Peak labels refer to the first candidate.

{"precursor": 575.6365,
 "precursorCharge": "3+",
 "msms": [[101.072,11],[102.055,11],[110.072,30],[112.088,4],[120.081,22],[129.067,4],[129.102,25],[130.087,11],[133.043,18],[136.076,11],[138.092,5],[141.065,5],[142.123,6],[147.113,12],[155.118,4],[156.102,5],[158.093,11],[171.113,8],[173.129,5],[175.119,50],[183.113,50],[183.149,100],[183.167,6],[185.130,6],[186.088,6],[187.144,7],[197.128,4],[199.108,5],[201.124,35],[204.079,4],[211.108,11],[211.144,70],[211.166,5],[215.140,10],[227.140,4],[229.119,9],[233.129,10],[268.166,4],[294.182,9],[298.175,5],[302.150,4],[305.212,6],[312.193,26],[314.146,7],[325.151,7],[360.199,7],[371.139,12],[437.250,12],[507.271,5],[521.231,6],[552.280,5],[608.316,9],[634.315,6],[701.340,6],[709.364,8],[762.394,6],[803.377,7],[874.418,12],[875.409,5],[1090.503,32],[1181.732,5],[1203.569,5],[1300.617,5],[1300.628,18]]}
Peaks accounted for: 102.06 is immonium E | 110.07 is immonium H | 112.09 is immonium R-NH3 | 136.08 is immonium Y | 158.09 is y1-NH3 | 171.11 is int. TP-CO | 173.13 is int. LS-CO | 175.12 is y1 | 183.11 is int. LS-H2O | 183.15 is a2 | 186.09 is int. AN | 187.14 is int. LT-CO | 197.13 is int. LT-H2O | 199.11 is int. TP | 201.12 is int. LS | 211.14 is b2 | 215.14 is int. LT | 294.18 is int. PLT-H2O | 298.18 is int. PLS | 312.19 is int. PLT | 437.25 is y3 | 552.28 is y4 | 701.34 is y12++ | 803.38 is y6 | 874.42 is y7 | 1090.50 is y9 | 1203.57 is y10 | 1300.63 is y11
Possible peptides:
1) LPLTPLSEANHDYVR - 0.99
PTMs: none
Mass error: -1.0 ppm
Bond coverage: 10 of 14
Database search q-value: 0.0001
Protein match: 4-hydroxy-tetrahydrodipicolinate synthase (dapA, Q0KCC6)
Residues: 270-284

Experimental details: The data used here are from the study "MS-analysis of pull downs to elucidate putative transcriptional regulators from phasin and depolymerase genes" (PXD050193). Source species: Cupriavidus necator H16. Experimental condition: strain: Re2058/pCB113 (derived from H16); material: promoter pull-down eluate from crude protein extract; medium: mineral salts medium with canola oil and urea; treatment: promoter DNA pull-down. Digestion of the proteins employed trypsin. Instrument = Q Exactive HF. Where isotope peaks gave a fragment's charge, it was converted to its singly charged m/z.